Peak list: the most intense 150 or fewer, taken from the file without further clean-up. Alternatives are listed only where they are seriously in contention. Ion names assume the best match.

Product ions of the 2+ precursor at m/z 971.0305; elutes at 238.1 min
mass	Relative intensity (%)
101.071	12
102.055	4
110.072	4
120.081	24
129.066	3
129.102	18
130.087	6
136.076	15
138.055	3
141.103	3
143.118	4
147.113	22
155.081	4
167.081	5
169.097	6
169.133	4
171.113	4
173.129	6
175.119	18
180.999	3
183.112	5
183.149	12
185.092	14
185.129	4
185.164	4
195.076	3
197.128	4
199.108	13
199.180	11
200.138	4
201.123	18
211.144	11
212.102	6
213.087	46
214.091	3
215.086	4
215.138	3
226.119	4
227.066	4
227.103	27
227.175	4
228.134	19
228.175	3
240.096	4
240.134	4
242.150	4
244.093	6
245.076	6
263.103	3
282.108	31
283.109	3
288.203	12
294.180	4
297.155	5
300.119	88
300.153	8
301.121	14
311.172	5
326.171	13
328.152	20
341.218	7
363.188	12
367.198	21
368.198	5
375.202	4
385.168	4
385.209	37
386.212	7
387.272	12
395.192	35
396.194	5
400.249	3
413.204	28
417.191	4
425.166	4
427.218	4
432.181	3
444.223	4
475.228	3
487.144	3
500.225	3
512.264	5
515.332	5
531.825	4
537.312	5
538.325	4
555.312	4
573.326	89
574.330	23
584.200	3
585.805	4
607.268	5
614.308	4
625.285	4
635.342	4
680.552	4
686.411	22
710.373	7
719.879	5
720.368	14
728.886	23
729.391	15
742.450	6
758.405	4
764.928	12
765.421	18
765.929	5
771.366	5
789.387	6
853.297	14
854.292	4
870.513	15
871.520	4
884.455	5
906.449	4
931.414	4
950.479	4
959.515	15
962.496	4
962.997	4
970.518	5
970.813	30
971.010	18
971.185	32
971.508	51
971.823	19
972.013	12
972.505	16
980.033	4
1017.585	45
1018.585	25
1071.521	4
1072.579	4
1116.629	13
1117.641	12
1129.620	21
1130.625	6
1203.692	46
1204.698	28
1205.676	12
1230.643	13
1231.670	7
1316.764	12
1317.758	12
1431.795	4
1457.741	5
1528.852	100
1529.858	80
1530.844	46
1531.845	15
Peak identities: 175.12: y1 +R; 288.20: y2 +I; 387.27: y3 +V; 515.33: y4 +Q; 742.45: y6 +NL; 870.51: y7 +Q; 1017.59: y8 +F; 1203.69: y10 +SV; 1316.76: y11 +L; 1431.80: y12 +D; 1528.85: y13 +P; 764.93: y13^2+; 213.09: b2 +PD; 300.12: b3 +S; 413.20: b4 +L; 625.29: b6 +PD; 195.08: b2-H2O; 282.11: b3-H2O; 395.19: b4-H2O; 607.27: b6-H2O; 906.45: b9-H2O; 185.09: a2; 385.21: a4; 173.13: int SL-CO; 183.11: int SL-H2O; 183.15: int LP-CO; 200.14: int NL-CO; 201.12: int SL; 211.14: int LP; 228.13: int NL; 242.15: int LQ; 326.17: int LPD; 341.22: int LQV; 375.20: int VFQ; 101.07: imm Q; 120.08: imm F; 214.09: b2 iso1; 283.11: b3-H2O iso1; 301.12: b3 iso1; 386.21: a4 iso1; 396.19: b4-H2O iso1; 871.52: y7 iso1; 1018.59: y8 iso1; 1204.70: y10 iso1; 1317.76: y11 iso1; 1529.86: y13 iso1
Proposed peptides:
1) PDSLPDLSVFQNLQVIR, 0.99
Elemental formula: C87H141N23O27; Calculated mass: 1940.0367 Da; Explained intensity: 47%; Stretches of unproven order: P1-D2, S8-V9, N12-L13

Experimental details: The sample was obtained from Homo sapiens. Conditions of this sample: material: cell line; strain: SKOV3IP1. For these spectra the fragmentation method was HCD.